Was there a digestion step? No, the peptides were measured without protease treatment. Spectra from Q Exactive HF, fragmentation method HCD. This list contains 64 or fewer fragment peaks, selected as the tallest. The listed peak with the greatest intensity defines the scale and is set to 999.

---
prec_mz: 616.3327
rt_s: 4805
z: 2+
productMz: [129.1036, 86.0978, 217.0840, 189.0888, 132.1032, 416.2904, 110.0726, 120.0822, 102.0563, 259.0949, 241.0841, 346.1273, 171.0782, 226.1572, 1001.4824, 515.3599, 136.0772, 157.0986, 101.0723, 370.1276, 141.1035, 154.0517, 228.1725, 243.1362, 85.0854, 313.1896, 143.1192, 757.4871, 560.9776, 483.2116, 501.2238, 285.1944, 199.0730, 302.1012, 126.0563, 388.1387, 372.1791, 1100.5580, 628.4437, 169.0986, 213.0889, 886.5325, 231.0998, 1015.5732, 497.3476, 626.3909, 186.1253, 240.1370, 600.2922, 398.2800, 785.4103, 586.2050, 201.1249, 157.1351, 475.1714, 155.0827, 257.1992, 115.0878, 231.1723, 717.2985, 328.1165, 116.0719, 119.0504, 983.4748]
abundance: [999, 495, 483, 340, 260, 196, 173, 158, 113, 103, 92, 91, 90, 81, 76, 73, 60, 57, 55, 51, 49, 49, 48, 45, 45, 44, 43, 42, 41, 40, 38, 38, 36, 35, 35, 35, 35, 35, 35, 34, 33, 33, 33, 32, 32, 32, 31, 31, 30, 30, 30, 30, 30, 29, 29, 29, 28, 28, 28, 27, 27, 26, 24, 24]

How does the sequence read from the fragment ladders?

For precursor m/z 616.3327 and charge 2+: neutral mass 1230.651 Da.

y series, C-terminal residue first, counted from water plus a proton (19.018):
y1 132.1032: +113.0854 = L/I
y2 231.1723: +99.0691 = V
y4 416.2904: +185.1181 = possibly G + K (order not shown)
y5 515.3599: +99.0695 = V
y6 628.4437: +113.0838 = L/I
y7 757.4871: +129.0434 = E
y8 886.5325: +129.0454 = E
y9 1015.5732: +129.0407 = E
Remainder from the last y ion to MH+: 216.08 = possibly C + L/I, or D + T, or E + S (order not shown)

For the b series, read from the N-terminus and start from a proton (1.007):
b2 217.0840: +216.0767 = possibly C + L/I, or D + T, or E + S (order not shown)
b3 346.1273: +129.0433 = E
b4 475.1714: +129.0441 = E
b6 717.2985: +242.1271 = possibly E + L/I, or K + N (order not shown)
b ion 1001.4824: +284.1839 = possibly K + R (order not shown)
b ion 1100.5580: +99.0756 = V
Delta (MH+ - H2O - last b): 113.09 = L/I

Putting the steps together: <216.0767>EEELV<185.1181>VL. This is not a full sequence. L = Leu or Ile.

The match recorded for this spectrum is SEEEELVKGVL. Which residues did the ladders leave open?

SE accounts for the 216.0767 gap (calc. 216.075).
KG accounts for the 185.1181 gap (calc. 185.116).
The whole peptide comes to 1230.634 Da, against 1230.651 measured.

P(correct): 99%
Annotation: 129.1036 = internal-GV-CO | 86.0978 = imm. L/I | 217.0840 = b2 | 189.0888 = a2 | 132.1032 = y1 | 416.2904 = y4 | 102.0563 = imm. E | 259.0949 = internal-EE | 241.0841 = internal-EE-H2O | 346.1273 = b3 | 1001.4824 = b9 | 515.3599 = y5 | 157.0986 = internal-GV | 370.1276 = internal-EEE-H2O | 228.1725 = internal-VK | 243.1362 = internal-EL | 757.4871 = y7 | 501.2238 = internal-EEEL | 285.1944 = internal-VKG | 199.0730 = b2-H2O | 388.1387 = internal-EEE | 372.1791 = internal-EEL | 1100.5580 = b10 | 628.4437 = y6 | 886.5325 = y8 | 231.0998 = internal-EE-CO | 1015.5732 = y9 | 186.1253 = internal-KG | 398.2800 = y4-H2O | 586.2050 = b5-H2O | 475.1714 = b4 | 231.1723 = y2 | 717.2985 = b6 | 328.1165 = b3-H2O | 983.4748 = b9-H2O